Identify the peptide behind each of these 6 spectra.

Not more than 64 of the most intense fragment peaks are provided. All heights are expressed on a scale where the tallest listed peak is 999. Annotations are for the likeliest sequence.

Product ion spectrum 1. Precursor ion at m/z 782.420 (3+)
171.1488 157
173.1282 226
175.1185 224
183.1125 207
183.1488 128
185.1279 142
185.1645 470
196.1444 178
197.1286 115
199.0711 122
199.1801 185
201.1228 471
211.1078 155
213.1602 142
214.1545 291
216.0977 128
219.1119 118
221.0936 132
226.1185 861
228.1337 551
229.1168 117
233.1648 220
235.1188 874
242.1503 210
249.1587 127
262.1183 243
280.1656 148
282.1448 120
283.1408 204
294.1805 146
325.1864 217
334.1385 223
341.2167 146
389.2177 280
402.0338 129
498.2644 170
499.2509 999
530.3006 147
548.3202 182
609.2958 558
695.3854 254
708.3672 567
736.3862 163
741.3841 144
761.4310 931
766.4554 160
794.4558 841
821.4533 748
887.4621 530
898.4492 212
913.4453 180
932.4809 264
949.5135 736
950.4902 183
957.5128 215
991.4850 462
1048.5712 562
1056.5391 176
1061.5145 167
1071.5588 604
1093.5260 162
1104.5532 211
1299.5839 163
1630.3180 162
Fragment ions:
m/z 294.1805: y(2) +FK
m/z 609.2958: y(5) +NNS
m/z 708.3672: y(6) +V
m/z 821.4533: y(7) +L
m/z 949.5135: y(8) +Q
m/z 1048.5712: y(9) +V
m/z 235.1188: b(2) +HP
m/z 548.3202: b(5) +TVL
m/z 695.3854: b(6) +F
m/z 794.4558: b(7) +V
m/z 957.5128: b(8) +Y
m/z 1071.5588: b(10) +GG
m/z 932.4809: y(8)-17
m/z 530.3006: b(5)-18
m/z 766.4554: a(7)
m/z 283.1408: internal GPQ
m/z 325.1864: internal PQV
m/z 341.2167: internal VQL
Matches:
1) HPTVLFVYGGPQVQLVNNSFK with an M+1 precursor (confidence 0.90)

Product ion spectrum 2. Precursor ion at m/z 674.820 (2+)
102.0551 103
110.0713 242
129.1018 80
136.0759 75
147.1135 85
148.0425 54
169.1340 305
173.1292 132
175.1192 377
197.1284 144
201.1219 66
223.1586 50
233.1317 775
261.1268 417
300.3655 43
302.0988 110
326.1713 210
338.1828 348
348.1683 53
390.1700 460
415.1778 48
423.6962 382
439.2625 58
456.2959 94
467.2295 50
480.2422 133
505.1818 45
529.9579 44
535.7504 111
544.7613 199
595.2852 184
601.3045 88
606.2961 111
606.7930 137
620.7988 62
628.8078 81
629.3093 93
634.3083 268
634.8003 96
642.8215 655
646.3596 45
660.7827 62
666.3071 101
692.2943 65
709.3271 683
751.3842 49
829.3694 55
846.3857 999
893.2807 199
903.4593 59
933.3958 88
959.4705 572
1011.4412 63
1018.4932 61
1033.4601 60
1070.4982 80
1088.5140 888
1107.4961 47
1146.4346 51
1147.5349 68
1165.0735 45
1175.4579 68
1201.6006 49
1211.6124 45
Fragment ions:
m/z 175.1192: y(1) +R
m/z 338.1828: y(2) +Y
m/z 467.2295: y(3) +E
m/z 595.2852: y(4) +Q
m/z 709.3271: y(5) +N
m/z 846.3857: y(6) +H
m/z 423.6962: y(6)^2
m/z 959.4705: y(7) +L
m/z 480.2422: y(7)^2
m/z 1088.5140: y(8) +E
m/z 544.7613: y(8)^2
m/z 1201.6006: y(9) +I
m/z 601.3045: y(9)^2
m/z 261.1268: b(2) +M(+15.99)I
m/z 390.1700: b(3) +E
m/z 692.2943: y(5)-17
m/z 1070.4982: y(8)-18
m/z 535.7504: y(8)-18^2
m/z 197.1284: b(2)-64
m/z 326.1713: b(3)-64
m/z 233.1317: a(2)
m/z 642.8215: precursor-64^2
m/z 666.3071: precursor-17^2
m/z 102.0551: E immonium
m/z 110.0713: H immonium
m/z 136.0759: Y immonium
Matches:
1) M(+15.99)IELHNQEYR (confidence 0.99)

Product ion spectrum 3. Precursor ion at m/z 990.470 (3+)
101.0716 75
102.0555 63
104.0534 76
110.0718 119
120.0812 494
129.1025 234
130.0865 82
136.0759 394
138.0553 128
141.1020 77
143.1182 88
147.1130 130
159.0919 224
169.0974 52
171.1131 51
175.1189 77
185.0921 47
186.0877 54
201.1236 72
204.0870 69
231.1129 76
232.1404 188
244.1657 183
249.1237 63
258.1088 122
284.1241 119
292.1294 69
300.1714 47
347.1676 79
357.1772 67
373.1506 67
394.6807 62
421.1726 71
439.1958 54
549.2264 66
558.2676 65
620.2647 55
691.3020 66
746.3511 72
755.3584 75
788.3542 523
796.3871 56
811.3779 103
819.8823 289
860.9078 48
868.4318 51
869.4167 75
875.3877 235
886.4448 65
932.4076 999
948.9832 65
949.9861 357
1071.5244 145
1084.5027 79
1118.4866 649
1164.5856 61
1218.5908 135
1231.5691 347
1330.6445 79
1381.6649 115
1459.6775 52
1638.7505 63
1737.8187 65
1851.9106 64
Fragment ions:
m/z 175.1189: y(1) +R
m/z 232.1404: y(2) +G
m/z 347.1676: y(3) +D
m/z 549.2264: y(5) +SD
m/z 620.2647: y(6) +A
m/z 691.3020: y(7) +A
m/z 788.3542: y(8) +P
m/z 394.6807: y(8)^2
m/z 875.3877: y(9) +S
m/z 932.4076: y(10) +G
m/z 1118.4866: y(11) +W
m/z 1231.5691: y(12) +L
m/z 1330.6445: y(13) +V
m/z 1459.6775: y(14) +E
m/z 558.2676: b(5)
m/z 886.4448: b(9)
m/z 1071.5244: b(11) +GQ
m/z 1218.5908: b(12) +F
m/z 1381.6649: b(13) +Y
m/z 755.3584: b(14)^2 +Q
m/z 1638.7505: b(15) +E
m/z 819.8823: b(15)^2
m/z 1737.8187: b(16) +V
m/z 869.4167: b(16)^2
m/z 868.4318: b(9)-18
m/z 746.3511: b(14)-18^2
m/z 860.9078: b(16)-17^2
m/z 141.1020: internal PA-28
m/z 143.1182: internal LG-28
m/z 169.0974: internal PA
m/z 171.1131: internal LG
m/z 185.0921: internal SP
m/z 186.0877: internal GQ
m/z 258.1088: internal QE
m/z 292.1294: internal YQ
m/z 300.1714: internal LW
m/z 357.1772: internal QEV
m/z 421.1726: internal YQE
m/z 439.1958: internal QFY
m/z 101.0716: Q immonium
m/z 102.0555: E immonium
m/z 110.0718: H immonium
m/z 120.0812: F immonium
m/z 136.0759: Y immonium
m/z 159.0919: W immonium
Matches:
1) FSSHVGGTLGQFYQEVLWGSPAASDDGR with an M+1 precursor (confidence 0.90)

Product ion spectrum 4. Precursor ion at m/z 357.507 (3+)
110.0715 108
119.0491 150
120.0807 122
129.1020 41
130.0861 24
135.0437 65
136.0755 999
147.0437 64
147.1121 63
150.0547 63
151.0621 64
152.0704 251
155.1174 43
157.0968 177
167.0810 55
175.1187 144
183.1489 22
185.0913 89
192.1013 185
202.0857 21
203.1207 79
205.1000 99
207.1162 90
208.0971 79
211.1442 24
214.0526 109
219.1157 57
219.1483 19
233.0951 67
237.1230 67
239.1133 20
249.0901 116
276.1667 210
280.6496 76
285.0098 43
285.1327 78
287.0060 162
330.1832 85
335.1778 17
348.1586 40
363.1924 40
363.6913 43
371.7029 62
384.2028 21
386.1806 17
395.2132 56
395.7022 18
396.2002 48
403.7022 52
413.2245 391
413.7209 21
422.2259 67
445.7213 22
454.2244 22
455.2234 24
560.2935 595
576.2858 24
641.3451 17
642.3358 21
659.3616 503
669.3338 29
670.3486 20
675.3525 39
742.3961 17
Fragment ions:
m/z 175.1187: y(1) +R
m/z 276.1667: y(2) +T
m/z 413.2245: y(3) +H
m/z 207.1162: y(3)^2
m/z 560.2935: y(4) +F
m/z 280.6496: y(4)^2
m/z 659.3616: y(5) +V
m/z 330.1832: y(5)^2
m/z 403.7022: y(6)^2 +M(+15.99)
m/z 454.2244: y(7)^2 +T
m/z 395.2132: y(3)-18
m/z 396.2002: y(3)-17
m/z 641.3451: y(5)-18
m/z 642.3358: y(5)-17
m/z 742.3961: y(6)-64
m/z 371.7029: y(6)-64^2
m/z 422.2259: y(7)-64^2
m/z 237.1230: a(2)
m/z 239.1133: internal HT
m/z 249.0901: internal TM(+15.99)
m/z 285.1327: internal FH
m/z 348.1586: internal TM(+15.99)V
m/z 384.2028: internal VFH
m/z 386.1806: internal FHT
m/z 110.0715: H immonium
m/z 120.0807: F immonium
m/z 136.0755: Y immonium
Matches:
1) YTM(+15.99)VFHTR (confidence 0.99)

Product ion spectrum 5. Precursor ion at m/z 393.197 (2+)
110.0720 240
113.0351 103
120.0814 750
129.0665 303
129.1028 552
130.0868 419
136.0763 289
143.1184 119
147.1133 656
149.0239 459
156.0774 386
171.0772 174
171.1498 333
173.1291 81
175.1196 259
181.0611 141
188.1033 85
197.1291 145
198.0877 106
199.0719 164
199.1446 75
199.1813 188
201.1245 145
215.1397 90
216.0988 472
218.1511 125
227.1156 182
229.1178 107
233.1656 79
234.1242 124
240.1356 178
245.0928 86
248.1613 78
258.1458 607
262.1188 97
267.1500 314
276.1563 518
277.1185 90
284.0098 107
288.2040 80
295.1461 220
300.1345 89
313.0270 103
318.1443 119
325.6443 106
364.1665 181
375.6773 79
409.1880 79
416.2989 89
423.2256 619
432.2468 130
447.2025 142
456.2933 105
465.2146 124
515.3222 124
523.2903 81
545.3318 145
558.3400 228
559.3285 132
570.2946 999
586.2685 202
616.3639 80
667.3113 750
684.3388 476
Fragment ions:
m/z 147.1133: y(1) +K
m/z 276.1563: y(2) +E
m/z 423.2256: y(3) +F
m/z 570.2946: y(4) +F
m/z 684.3388: y(5) +N
m/z 216.0988: b(2) +TN
m/z 129.1028: y(1)-18
m/z 130.0868: y(1)-17
m/z 258.1458: y(2)-18
m/z 667.3113: y(5)-17
m/z 198.0877: b(2)-18
m/z 199.0719: b(2)-17
m/z 188.1033: a(2)
m/z 234.1242: internal NF-28
m/z 262.1188: internal NF
m/z 267.1500: internal FF-28
m/z 277.1185: internal FE
m/z 295.1461: internal FF
m/z 409.1880: internal NFF
m/z 120.0814: F immonium
Matches:
1) TNFFEK (confidence 0.99)

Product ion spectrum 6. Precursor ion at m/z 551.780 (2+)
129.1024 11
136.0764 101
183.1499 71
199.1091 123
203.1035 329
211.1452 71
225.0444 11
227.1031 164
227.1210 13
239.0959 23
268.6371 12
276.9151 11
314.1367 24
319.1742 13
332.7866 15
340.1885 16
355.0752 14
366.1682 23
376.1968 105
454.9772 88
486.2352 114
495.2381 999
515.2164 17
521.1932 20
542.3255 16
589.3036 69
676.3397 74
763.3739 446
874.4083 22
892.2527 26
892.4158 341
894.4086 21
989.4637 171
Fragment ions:
m/z 319.1742: y(3) +GSR
m/z 376.1968: y(4) +G
m/z 589.3036: y(6) +NV
m/z 676.3397: y(7) +S
m/z 763.3739: y(8) +S
m/z 892.4158: y(9) +E
m/z 989.4637: y(10) +P
m/z 495.2381: y(10)^2
m/z 211.1452: b(2) +IP
m/z 340.1885: b(3) +E
m/z 874.4083: y(9)-18
m/z 486.2352: y(10)-18^2
m/z 183.1499: a(2)
m/z 199.1091: internal PE-28
m/z 227.1031: internal PE
m/z 314.1367: internal PES
Matches:
1) IPESSNVGGSR (confidence 0.99)

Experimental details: The sample under study is from Homo sapiens. Proteins were proteolysed with trypsin. Ion dissociation was performed by HCD.